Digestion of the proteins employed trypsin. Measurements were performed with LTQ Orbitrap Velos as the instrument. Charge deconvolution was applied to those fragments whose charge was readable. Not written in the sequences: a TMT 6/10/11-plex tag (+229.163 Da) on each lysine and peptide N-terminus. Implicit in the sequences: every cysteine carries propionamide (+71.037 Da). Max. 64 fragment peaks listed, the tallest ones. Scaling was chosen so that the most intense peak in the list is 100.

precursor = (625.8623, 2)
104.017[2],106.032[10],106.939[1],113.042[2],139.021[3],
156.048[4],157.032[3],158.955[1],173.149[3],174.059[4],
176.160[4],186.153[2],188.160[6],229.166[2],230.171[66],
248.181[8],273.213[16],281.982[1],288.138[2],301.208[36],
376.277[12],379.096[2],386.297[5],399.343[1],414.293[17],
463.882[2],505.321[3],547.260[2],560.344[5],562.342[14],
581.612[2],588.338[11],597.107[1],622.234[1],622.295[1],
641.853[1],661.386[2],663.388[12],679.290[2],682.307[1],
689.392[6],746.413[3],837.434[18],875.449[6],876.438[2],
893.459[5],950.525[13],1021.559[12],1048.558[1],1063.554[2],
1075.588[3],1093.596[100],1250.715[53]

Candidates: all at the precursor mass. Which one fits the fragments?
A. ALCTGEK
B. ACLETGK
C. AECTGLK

A

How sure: very high, 99%
Annotated peaks: {"230.171": "tag ion", "1250.715": "prec", "301.208": "b1", "837.434": "y5", "414.293": "b2", "273.213": "a1", "562.342": "y3", "950.525": "y6", "376.277": "y1", "663.388": "y4", "588.338": "b3", "875.449": "b6", "689.392": "b4", "386.297": "a2", "560.344": "a3", "746.413": "b5", "505.321": "y2"}